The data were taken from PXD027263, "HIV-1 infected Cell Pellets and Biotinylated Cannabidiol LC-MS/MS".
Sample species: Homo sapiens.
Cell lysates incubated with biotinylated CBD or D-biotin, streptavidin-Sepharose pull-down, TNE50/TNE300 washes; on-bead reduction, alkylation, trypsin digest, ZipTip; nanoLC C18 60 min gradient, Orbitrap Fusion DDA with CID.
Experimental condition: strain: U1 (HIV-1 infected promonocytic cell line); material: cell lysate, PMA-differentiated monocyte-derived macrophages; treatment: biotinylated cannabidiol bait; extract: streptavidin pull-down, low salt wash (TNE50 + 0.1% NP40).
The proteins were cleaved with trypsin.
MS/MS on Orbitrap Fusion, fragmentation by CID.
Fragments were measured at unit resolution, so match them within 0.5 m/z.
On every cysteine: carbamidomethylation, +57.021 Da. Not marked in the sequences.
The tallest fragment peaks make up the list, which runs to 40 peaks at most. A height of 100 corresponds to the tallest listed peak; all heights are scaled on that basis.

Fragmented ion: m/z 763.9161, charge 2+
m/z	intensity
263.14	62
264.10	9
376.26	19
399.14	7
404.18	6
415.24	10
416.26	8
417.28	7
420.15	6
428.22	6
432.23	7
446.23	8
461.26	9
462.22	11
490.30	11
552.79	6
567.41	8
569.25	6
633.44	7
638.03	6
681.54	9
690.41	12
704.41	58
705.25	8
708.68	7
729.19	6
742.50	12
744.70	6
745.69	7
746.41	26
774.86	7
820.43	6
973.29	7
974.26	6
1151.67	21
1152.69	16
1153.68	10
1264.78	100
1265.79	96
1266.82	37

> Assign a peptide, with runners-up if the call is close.
IGFGSFVDKTVLPF
Estimated probability: 0.99

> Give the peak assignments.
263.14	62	y2+
264.10	9	unassigned
376.26	19	y3+
399.14	7	unassigned
404.18	6	unassigned
415.24	10	unassigned
416.26	8	unassigned
417.28	7	unassigned
420.15	6	unassigned
428.22	6	unassigned
432.23	7	unassigned
446.23	8	unassigned
461.26	9	unassigned
462.22	11	b5+
490.30	11	unassigned
552.79	6	unassigned
567.41	8	unassigned
569.25	6	unassigned
633.44	7	unassigned
638.03	6	unassigned
681.54	9	b13++
690.41	12	b7-H2O+
704.41	58	y6+
705.25	8	y6+ 13C
708.68	7	unassigned
729.19	6	unassigned
742.50	12	unassigned
744.70	6	unassigned
745.69	7	unassigned
746.41	26	unassigned
774.86	7	unassigned
820.43	6	unassigned
973.29	7	unassigned
974.26	6	unassigned
1151.67	21	b11+
1152.69	16	y10+
1153.68	10	y10+ 13C
1264.78	100	b12+
1265.79	96	b12+ 13C
1266.82	37	unassigned

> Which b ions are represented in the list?
b5, b11, b12 and b13.